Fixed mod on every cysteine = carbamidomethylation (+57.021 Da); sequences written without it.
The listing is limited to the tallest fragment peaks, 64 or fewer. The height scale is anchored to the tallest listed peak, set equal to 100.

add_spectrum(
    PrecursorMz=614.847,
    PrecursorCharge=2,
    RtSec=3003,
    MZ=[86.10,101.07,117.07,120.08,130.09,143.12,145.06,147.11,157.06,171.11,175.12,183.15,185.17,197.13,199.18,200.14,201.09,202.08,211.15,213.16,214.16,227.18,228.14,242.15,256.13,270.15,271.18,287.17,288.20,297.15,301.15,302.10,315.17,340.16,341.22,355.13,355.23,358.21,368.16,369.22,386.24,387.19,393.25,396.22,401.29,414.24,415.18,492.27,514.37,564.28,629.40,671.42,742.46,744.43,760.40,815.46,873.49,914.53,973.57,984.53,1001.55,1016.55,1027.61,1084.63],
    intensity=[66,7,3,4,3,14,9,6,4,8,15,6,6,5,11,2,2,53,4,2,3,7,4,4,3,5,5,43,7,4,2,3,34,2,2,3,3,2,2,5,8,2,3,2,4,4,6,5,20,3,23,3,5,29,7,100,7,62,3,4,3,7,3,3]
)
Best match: SGGLVADDLILR
Reliability: 0.99
PTMs: none; Share of listed intensity explained: 81%; Cleavages seen: 10 of 11; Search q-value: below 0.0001; Observed mass: 1227.679 Da
Fragment assignments: 815.46 y7, 86.10 imm L/I, 914.53 y8, 202.08 b3, 287.17 a4, 315.17 b4, 744.43 y6, 629.40 y5, 514.37 y4, 175.12 y1, 143.12 int. GL-CO, 199.18 int. LI-CO, 145.06 b2, 171.11 int. GL, 386.24 a5, 227.18 int. LI, 288.20 y2, 415.18 int. ADDL, 185.17 int. LV-CO, 271.18 y2-NH3, 414.24 b5, 401.29 y3, 228.14 int. GGL, 297.15 b4-H2O, 1084.63 y10, 117.07 a2, 302.10 int. ADD, 1027.61 y9, 213.16 int. LV, 341.22 int. GLVA, 396.22 b5-H2O

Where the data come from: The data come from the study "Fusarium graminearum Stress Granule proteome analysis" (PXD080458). The biological source of the sample is Fusarium graminearum. Conditions of this sample: extract: stress granule-enriched fraction. enzyme=trypsin. Spectrometer: Q Exactive.